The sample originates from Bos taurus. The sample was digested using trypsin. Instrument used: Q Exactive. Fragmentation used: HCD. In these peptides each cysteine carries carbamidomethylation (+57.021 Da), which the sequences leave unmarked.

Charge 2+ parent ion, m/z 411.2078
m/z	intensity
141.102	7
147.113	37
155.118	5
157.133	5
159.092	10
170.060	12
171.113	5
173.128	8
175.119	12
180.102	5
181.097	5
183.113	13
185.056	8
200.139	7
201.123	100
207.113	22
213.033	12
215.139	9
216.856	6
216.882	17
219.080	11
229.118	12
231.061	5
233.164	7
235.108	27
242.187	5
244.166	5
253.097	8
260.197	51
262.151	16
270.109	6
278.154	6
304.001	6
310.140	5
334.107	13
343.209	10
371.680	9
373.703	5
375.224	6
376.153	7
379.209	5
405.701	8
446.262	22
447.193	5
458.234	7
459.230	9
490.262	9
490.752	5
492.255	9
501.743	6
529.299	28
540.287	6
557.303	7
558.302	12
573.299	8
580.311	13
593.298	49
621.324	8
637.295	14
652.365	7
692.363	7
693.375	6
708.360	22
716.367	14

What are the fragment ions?
- 147.113: y1
- 260.197: y2
- 375.224: y3
- 446.262: y4
- 593.298: y5
- 229.118: b2
- 376.153: b3
- 447.193: b4
- 242.187: y2-H2O
- 529.299: y5-CH4SO
- 201.123: a2
- 379.209: prec-CH4SO++
- 334.107: int M(ox)AD

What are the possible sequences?
  DLM(ox)ADLK, high